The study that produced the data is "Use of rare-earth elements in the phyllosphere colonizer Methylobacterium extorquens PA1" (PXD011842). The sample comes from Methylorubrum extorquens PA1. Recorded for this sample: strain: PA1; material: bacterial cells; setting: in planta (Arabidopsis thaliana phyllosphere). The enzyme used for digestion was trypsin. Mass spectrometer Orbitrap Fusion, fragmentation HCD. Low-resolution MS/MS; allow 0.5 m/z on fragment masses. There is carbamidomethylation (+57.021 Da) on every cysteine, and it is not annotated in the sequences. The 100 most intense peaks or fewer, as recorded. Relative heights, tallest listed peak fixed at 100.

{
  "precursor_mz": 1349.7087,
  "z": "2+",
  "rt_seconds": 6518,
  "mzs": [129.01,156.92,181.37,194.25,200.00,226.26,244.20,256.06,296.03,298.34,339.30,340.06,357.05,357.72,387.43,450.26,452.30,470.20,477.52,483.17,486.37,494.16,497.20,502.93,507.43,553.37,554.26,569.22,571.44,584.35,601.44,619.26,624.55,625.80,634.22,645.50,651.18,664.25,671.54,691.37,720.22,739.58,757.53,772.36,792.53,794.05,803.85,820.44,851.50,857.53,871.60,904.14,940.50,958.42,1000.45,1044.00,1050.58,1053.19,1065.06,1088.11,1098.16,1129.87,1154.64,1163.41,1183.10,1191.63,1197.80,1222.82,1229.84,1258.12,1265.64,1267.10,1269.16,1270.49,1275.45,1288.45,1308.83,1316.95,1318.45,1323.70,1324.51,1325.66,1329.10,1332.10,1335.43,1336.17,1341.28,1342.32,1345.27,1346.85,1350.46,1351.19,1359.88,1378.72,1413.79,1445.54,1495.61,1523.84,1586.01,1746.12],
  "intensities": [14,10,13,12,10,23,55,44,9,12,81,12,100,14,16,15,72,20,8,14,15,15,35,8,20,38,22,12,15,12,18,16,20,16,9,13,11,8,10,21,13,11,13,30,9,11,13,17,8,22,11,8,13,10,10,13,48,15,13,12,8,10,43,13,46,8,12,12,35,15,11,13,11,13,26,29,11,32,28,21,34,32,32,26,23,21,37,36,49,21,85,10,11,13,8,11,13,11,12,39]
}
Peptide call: [+43.0058]-LVTLTADVVSAYVSNNHVQSAELPK
Match probability: 90%
Other contenders: none found
Monoisotopic mass: 2697.3974 Da
Precursor error: +2.0 ppm
Explained intensity: 26%
Backbone bonds with an ion: 10 of 24
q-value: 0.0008
From protein: MucR family transcriptional regulator (BK022_13620, A0A1S1P548)
Measured neutral mass: 2697.403 Da
Residues the ladder does not order: T3-L4, A6-D7, V8-V13, S14-H17, Q19-A21, E22-L23, P24-K25
Assigned peaks: 129.01 -> a1 or y1-18 | 156.92 -> b1 | 244.20 -> y2 | 256.06 -> b2 | 339.30 -> y3-18 or b3-18 | 357.05 -> b3 or y3 | 452.30 -> b4-18 | 470.20 -> b4 | 486.37 -> y4 | 553.37 -> b5-18 | 571.44 -> b5 | 757.53 -> b7 | 772.36 -> y7 | 871.60 -> y8 | 1323.70 -> y12